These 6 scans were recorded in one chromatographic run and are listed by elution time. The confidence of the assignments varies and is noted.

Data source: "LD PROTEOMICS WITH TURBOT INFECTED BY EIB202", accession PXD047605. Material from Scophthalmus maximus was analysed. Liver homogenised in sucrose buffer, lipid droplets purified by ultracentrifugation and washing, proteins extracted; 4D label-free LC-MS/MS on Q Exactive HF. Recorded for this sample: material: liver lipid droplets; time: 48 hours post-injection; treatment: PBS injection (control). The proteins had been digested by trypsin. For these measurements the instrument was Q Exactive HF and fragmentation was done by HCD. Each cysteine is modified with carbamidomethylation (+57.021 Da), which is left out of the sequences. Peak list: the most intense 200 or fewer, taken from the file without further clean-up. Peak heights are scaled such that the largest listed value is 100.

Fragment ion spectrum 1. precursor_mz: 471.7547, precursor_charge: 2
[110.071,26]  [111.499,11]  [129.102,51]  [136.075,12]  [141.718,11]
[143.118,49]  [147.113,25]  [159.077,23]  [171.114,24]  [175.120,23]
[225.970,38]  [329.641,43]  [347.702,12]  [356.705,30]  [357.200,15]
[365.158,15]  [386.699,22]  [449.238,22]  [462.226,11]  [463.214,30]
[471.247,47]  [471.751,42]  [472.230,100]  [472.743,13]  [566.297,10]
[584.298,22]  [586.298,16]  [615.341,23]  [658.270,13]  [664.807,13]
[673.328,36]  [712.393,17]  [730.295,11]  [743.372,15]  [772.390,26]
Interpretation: GLVSHSQSK - 95%
Elemental formula: C39H67N13O14
Calculated mass: 941.4930 Da
Precursor mass error: +1.9 ppm
Protein match: CDC42 effector protein (Rho GTPase binding) 1a (cdc42ep1a, A0A2U9CRW6)
Protein positions: 12-20
Ion assignments: 129.10 -> y(1)-H2O; 143.12 -> a(2); 471.75 -> prec++; 673.33 -> y(6); 110.07 -> imm H; 772.39 -> y(7); 147.11 -> y(1); 171.11 -> b(2); 386.70 -> y(7)++; 449.24 -> y(4); 586.30 -> y(5)

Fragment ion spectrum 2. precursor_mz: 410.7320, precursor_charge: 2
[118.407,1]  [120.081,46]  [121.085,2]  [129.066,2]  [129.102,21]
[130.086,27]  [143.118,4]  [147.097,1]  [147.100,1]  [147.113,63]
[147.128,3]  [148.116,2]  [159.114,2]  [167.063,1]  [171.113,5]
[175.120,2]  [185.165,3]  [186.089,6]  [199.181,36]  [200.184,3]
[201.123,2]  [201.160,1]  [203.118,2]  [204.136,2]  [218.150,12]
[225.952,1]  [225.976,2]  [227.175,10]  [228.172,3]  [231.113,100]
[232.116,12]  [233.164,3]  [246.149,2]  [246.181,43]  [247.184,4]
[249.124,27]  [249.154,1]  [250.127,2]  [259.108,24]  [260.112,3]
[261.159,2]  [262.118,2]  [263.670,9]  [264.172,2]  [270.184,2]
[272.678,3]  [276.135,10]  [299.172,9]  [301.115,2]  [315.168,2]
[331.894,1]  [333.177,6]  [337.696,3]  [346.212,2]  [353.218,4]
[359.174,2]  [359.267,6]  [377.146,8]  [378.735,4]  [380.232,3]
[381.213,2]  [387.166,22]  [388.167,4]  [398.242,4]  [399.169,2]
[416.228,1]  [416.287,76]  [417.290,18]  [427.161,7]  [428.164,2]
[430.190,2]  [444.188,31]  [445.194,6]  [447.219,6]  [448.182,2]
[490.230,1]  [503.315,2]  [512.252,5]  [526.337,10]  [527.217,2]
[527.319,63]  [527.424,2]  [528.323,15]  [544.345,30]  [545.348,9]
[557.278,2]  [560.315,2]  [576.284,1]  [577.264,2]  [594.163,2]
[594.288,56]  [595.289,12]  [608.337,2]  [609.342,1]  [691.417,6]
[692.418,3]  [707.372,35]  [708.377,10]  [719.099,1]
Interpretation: ILFNDAK - 95%
Elemental formula: C38H61N9O11
Calculated mass: 819.4491 Da
Precursor mass error: +0.5 ppm
Ion assignments: 147.11 -> y(1); 594.29 -> y(5); 120.08 -> imm F; 199.18 -> a(2); 707.37 -> y(6); 130.09 -> y(1)-NH3; 129.10 -> y(1)-H2O; 595.29 -> y(5) 13C; 218.15 -> y(2); 227.18 -> b(2); 708.38 -> y(6) 13C; 377.15 -> internal FND; 333.18 -> y(3); 447.22 -> y(4); 200.18 -> a(2) 13C; 448.18 -> internal FNDA; 121.09 -> imm F 13C; 148.12 -> y(1) 13C; 301.12 -> internal NDA; 201.12 -> y(2)-NH3; 577.26 -> y(5)-NH3; 430.19 -> y(4)-NH3; 315.17 -> y(3)-H2O; 490.23 -> internal LFND
Another precursor seems to contribute: EFQGLVK/2 at m/z 410.73, with 246.18 -> y(2); 359.27 -> y(3); 416.29 -> y(4); 544.35 -> y(5); 691.42 -> y(6)

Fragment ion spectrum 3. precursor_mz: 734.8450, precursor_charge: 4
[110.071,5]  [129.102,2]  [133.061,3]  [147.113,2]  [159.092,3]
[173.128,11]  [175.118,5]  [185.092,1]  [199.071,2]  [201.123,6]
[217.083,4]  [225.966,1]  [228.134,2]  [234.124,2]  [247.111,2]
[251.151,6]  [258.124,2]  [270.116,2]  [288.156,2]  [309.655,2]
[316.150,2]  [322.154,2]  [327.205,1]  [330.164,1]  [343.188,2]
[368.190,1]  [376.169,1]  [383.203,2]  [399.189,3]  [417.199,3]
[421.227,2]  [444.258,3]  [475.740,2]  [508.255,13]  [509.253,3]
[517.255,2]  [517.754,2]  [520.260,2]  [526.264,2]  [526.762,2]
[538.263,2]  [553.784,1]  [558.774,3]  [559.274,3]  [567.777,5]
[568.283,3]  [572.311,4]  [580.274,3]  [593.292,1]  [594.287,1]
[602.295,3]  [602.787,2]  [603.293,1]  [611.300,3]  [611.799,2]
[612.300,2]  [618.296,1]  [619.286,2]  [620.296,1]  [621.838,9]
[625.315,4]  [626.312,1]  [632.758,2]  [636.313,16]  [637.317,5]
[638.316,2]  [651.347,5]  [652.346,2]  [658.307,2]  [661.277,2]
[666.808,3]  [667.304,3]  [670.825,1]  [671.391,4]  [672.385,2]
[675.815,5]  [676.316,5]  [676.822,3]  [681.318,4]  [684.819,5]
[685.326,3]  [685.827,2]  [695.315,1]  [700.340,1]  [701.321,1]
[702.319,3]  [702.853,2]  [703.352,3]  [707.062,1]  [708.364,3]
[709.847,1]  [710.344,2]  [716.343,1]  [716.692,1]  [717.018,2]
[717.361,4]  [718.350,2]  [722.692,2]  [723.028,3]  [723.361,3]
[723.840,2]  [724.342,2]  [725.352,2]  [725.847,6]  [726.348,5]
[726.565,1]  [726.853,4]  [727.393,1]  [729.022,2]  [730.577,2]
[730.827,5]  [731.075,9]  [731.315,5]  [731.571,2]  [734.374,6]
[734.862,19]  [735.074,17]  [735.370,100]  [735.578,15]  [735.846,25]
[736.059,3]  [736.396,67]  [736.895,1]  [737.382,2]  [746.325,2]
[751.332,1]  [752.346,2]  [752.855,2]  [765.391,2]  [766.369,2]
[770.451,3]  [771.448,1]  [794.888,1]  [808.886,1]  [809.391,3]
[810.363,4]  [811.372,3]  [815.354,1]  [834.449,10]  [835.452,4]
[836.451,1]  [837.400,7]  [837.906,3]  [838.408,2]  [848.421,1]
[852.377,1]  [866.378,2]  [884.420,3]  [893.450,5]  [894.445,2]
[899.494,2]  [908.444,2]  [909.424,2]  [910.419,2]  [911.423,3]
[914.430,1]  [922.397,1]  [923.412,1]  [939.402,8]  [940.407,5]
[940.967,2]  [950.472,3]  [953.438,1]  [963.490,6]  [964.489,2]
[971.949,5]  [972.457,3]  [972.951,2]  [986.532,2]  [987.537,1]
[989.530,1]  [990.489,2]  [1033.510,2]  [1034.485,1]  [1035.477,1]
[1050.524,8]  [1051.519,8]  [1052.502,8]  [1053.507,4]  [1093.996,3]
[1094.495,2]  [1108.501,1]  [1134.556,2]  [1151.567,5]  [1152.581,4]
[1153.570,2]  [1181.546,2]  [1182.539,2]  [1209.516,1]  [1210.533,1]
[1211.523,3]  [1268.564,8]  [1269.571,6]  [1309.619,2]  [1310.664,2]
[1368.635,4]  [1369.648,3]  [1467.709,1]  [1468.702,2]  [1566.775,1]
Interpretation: no peptide assigned
Seems to contain ions of: SISEIEETGDNFK/2 at m/z 734.85, with 147.11 -> y(1); 201.12 -> b(2); 288.16 -> b(3); 417.20 -> b(4); 580.27 -> y(5); 681.32 -> y(6); 810.36 -> y(7); 939.40 -> y(8); 1268.56 -> y(11)

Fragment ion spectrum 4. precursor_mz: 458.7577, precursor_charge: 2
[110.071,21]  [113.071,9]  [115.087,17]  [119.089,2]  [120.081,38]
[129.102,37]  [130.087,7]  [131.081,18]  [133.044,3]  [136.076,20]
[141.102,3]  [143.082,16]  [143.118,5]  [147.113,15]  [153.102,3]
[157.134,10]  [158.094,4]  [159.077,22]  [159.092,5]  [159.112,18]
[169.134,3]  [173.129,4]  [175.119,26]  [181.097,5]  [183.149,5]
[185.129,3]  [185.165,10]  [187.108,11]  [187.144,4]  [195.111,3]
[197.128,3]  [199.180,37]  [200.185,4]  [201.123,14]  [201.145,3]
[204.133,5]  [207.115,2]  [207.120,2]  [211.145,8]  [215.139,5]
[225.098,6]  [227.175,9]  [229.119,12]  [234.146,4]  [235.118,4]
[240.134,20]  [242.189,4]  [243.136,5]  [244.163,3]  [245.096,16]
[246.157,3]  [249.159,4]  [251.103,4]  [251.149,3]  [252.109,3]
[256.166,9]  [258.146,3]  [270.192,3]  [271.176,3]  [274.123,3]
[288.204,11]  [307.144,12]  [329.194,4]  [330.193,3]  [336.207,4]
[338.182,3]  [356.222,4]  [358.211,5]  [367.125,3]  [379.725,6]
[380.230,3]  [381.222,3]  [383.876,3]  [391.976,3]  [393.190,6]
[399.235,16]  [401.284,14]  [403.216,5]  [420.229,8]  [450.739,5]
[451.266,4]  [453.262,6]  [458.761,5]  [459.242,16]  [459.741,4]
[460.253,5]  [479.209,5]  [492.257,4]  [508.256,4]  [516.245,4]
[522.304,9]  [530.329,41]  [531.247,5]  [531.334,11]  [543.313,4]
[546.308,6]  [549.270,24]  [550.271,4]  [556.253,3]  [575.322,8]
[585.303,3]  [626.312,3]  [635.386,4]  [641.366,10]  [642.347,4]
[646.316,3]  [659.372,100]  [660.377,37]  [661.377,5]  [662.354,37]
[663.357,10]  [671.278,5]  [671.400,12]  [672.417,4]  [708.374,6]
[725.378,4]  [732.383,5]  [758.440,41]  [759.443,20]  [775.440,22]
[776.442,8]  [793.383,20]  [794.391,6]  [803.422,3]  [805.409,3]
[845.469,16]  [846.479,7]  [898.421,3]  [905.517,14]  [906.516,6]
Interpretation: ASVEELLR - 99%
Elemental formula: C39H69N11O14
Calculated mass: 915.5025 Da
Precursor mass error: -1.9 ppm
Ion assignments: 659.37 -> y(5); 530.33 -> y(4); 758.44 -> y(6); 660.38 -> y(5) 13C; 175.12 -> y(1); 159.08 -> b(2); 759.44 -> y(6) 13C; 240.13 -> b(3)-H2O; 131.08 -> a(2); 845.47 -> y(7); 401.28 -> y(3); 288.20 -> y(2); 531.33 -> y(4) 13C; 641.37 -> y(5)-H2O; 379.73 -> y(6)++; 661.38 -> y(5) 13C2; 458.76 -> prec++; 158.09 -> y(1)-NH3; 642.35 -> y(5)-NH3; 330.19 -> y(5)++; 271.18 -> y(2)-NH3; 270.19 -> y(2)-H2O; 258.15 -> b(3); 380.23 -> y(6)++ 13C
Another precursor seems to contribute: AALLELCK/2 at m/z 459.26, with 143.08 -> b(2); 147.11 -> y(1); 256.17 -> b(3); 307.14 -> y(2); 420.23 -> y(3); 549.27 -> y(4); 662.35 -> y(5); 775.44 -> y(6); 846.48 -> y(7)

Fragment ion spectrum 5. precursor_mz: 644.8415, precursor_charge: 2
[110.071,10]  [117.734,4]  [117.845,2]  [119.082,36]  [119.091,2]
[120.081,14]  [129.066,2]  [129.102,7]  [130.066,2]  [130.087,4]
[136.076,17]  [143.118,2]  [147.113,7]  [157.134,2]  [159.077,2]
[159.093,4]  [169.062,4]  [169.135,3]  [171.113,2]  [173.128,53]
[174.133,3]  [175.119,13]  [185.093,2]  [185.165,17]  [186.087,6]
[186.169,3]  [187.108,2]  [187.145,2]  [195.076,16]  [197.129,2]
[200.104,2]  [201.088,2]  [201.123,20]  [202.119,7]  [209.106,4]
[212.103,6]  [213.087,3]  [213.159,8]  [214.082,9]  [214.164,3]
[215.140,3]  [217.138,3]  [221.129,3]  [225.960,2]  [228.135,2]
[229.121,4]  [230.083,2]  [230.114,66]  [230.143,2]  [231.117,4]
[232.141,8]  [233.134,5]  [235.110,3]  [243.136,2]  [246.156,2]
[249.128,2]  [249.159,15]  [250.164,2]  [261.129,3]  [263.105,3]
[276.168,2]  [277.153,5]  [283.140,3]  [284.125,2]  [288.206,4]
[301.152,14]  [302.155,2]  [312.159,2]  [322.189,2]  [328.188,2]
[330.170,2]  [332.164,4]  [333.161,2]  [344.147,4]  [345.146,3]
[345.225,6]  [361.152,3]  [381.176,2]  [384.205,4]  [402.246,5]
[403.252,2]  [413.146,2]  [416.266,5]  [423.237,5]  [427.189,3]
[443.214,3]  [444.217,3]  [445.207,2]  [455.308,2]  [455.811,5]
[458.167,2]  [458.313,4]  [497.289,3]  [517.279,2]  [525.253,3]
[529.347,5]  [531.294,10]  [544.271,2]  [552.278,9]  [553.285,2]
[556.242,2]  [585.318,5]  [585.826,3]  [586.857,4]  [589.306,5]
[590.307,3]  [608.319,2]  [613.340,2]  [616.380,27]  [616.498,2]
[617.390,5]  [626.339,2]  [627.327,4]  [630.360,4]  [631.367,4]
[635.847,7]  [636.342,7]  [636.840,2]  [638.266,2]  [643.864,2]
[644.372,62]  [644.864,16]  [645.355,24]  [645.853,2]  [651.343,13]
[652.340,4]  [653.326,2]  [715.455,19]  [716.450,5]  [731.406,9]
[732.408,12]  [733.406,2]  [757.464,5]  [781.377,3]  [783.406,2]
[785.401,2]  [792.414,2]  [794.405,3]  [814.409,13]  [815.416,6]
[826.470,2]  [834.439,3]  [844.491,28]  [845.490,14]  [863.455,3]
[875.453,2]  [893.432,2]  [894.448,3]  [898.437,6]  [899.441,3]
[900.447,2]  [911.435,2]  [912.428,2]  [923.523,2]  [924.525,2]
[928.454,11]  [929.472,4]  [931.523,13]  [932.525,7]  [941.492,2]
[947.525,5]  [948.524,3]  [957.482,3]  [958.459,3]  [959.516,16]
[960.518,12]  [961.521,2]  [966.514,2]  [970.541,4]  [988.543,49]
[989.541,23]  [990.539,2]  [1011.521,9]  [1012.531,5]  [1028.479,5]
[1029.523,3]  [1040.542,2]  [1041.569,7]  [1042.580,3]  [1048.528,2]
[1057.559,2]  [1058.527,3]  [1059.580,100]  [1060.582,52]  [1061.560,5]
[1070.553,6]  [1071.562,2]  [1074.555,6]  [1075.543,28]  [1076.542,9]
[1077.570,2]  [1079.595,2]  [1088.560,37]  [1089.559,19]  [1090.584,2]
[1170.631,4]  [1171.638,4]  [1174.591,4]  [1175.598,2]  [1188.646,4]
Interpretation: TVEDSLLDQIR - 98%
Elemental formula: C54H93N15O21
Calculated mass: 1287.6670 Da
Precursor mass error: +1.1 ppm
Ion assignments: 173.13 -> a(2); 1088.56 -> y(9); 844.49 -> y(7); 201.12 -> b(2); 1089.56 -> y(9) 13C; 959.52 -> y(8); 845.49 -> y(7) 13C; 175.12 -> y(1); 960.52 -> y(8) 13C; 531.29 -> y(4); 635.85 -> prec-H2O++; 1070.55 -> y(9)-H2O; 585.32 -> y(10)-H2O++; 757.46 -> y(6); 416.27 -> y(3); 288.21 -> y(2); 344.15 -> internal VED; 174.13 -> a(2) 13C; 427.19 -> b(4)-H2O; 826.47 -> y(7)-H2O; 941.49 -> y(8)-H2O; 1071.56 -> y(9)-H2O 13C; 330.17 -> b(3); 312.16 -> b(3)-H2O; 961.52 -> y(8) 13C2
Another precursor seems to contribute: VLDDLTLDGVAR/2 at m/z 643.85, with 213.16 -> b(2); 246.16 -> y(2); 328.19 -> b(3); 345.23 -> y(3); 402.25 -> y(4); 443.21 -> b(4); 630.36 -> y(6); 731.41 -> y(7)

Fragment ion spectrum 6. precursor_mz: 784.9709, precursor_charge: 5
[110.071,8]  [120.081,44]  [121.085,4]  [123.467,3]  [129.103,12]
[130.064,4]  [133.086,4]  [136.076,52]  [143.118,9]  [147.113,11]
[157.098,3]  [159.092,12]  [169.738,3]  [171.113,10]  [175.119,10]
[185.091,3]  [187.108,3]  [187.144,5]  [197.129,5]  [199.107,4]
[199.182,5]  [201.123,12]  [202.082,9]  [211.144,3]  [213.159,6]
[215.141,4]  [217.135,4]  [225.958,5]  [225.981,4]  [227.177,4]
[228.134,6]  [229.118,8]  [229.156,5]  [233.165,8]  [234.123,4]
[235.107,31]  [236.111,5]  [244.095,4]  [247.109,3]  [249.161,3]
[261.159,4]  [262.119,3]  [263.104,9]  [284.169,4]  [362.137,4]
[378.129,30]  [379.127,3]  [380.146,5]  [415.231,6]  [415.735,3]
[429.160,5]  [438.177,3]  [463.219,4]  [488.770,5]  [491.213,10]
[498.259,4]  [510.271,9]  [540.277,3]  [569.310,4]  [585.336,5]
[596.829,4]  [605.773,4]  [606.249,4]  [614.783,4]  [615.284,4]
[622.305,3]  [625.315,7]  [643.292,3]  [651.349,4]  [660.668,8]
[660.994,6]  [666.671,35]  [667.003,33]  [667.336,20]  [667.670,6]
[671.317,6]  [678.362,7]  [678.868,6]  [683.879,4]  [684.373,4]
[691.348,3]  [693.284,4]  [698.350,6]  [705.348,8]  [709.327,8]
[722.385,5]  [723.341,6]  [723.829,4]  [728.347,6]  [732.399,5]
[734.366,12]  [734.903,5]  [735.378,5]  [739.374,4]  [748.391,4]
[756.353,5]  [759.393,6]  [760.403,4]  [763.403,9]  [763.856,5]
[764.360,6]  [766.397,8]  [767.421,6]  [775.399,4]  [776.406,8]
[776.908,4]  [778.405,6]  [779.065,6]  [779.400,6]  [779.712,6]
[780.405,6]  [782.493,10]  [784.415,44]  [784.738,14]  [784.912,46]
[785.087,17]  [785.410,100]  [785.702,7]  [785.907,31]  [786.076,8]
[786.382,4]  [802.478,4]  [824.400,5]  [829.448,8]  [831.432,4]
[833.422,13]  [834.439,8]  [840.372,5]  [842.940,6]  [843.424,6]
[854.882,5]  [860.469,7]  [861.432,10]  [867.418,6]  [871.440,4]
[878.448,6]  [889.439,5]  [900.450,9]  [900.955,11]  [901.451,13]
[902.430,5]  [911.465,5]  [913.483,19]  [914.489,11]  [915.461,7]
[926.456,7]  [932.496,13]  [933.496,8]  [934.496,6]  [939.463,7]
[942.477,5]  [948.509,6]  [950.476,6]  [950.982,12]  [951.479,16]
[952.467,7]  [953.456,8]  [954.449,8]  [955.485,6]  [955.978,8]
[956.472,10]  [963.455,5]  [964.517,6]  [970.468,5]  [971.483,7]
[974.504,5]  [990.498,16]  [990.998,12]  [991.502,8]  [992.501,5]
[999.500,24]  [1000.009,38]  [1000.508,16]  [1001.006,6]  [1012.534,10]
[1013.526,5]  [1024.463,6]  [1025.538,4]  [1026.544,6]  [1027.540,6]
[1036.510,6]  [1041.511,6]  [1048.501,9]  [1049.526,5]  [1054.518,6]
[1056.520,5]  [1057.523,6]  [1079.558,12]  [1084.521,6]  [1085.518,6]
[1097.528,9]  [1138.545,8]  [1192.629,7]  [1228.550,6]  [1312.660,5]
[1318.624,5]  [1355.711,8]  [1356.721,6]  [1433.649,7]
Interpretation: unidentified